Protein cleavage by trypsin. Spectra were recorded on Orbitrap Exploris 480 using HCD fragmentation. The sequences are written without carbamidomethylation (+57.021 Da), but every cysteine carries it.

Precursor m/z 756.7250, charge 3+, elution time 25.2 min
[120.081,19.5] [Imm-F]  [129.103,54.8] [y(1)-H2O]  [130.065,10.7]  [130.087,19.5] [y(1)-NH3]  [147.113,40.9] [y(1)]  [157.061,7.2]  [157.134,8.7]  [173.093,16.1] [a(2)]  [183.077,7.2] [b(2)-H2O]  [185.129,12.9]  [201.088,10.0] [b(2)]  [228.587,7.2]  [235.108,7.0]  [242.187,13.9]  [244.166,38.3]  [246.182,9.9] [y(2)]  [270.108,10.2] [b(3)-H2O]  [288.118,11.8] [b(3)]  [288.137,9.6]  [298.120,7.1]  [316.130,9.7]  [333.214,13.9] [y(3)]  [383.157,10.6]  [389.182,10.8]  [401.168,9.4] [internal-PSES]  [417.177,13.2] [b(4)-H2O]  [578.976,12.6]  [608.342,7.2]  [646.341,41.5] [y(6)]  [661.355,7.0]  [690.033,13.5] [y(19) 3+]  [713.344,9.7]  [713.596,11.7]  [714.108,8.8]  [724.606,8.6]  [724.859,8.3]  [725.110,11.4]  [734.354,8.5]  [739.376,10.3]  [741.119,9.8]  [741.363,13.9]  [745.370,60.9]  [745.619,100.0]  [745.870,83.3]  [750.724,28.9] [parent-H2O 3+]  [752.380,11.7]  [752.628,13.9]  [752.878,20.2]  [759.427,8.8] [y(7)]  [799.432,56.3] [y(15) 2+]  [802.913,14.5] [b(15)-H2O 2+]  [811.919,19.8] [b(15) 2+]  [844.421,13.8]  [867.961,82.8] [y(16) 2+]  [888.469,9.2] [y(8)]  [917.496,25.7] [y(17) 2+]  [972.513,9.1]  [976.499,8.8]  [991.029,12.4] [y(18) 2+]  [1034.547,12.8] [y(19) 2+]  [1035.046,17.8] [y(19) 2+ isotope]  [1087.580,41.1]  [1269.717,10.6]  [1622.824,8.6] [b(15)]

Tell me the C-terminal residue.
K = lysine.

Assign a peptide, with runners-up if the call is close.
EASFVHGRPQGTLEIPSESVK (0.99)